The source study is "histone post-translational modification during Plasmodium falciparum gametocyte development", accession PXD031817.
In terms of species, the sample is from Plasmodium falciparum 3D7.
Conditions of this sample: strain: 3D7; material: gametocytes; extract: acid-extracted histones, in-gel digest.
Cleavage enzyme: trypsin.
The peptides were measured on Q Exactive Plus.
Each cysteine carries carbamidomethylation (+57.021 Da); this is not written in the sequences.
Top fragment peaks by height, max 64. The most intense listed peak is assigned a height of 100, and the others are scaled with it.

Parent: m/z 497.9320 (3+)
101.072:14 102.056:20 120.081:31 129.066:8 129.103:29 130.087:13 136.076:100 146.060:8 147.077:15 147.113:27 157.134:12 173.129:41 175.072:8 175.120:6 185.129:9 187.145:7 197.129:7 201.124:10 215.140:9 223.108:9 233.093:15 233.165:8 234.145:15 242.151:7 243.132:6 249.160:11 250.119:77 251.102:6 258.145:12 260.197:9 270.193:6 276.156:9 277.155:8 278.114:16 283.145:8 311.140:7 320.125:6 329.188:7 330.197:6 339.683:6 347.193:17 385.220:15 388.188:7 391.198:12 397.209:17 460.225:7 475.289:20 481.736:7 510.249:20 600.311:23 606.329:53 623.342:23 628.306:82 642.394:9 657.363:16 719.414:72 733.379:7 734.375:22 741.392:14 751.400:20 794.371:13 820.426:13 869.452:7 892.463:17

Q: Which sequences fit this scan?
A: RLDNELQLYAEK (prob. 0.99)

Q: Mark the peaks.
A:
* 101.07 = Imm-Q
* 102.06 = Imm-E
* 129.10 = y1-18
* 130.09 = y1-17
* 136.08 = Imm-Y
* 147.11 = y1
* 258.15 = y2-18
* 270.19 = b2
* 276.16 = y2
* 347.19 = y3
* 385.22 = b3
* 600.31 = b10-17^2
* 623.34 = y5
* 628.31 = b5
* 734.38 = y6-17
* 741.39 = b6
* 751.40 = y6
* 869.45 = b7
Looks chimeric with: NYLMSQLK, charge 2, m/z 498.77; its peaks: y2 260.20, b2 278.11, b3 391.20, y4 475.29, y5 606.33, y6 719.41